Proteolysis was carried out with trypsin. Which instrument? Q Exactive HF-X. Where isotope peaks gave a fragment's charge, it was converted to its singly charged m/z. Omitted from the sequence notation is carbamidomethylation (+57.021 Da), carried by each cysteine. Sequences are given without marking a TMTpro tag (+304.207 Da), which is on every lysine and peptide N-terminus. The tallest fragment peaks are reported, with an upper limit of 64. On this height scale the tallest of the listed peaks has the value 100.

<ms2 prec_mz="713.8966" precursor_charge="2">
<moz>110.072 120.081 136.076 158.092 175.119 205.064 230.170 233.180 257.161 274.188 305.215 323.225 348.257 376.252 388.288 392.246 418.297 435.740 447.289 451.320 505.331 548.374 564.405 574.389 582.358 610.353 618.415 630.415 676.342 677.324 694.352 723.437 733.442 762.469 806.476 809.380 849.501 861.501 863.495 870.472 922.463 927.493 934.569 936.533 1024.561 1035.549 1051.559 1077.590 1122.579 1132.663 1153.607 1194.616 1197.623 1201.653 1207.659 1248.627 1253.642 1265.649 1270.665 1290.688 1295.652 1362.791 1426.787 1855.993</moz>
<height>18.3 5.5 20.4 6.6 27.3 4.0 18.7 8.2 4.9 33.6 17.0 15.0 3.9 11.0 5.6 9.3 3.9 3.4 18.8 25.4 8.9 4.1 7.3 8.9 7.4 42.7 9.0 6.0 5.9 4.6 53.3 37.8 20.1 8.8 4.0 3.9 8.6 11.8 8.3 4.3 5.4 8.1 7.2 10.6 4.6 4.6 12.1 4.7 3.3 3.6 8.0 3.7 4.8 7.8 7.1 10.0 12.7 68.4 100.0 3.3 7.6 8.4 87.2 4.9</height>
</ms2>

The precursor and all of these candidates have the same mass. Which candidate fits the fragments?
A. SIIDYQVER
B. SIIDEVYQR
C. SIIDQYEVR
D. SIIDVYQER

It's C: SIIDQYEVR. The b and y ions that match come to 10 for A, 9 for B, 13 for C and 9 for D.

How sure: near certain, 99%
Peak assignments:
1426.787: p
694.352: y(5)
274.188: y(2)
175.119: y(1)
136.076: immonium Y
733.442: b(4)
305.215: intact tag
861.501: b(5)
392.246: b(1)
618.415: b(3)
505.331: b(2)
1153.607: b(7)
158.092: y(1)-17
676.342: y(5)-18
922.463: y(7)
257.161: y(2)-17
677.324: y(5)-17
1024.561: b(6)
1035.549: y(8)
809.380: y(6)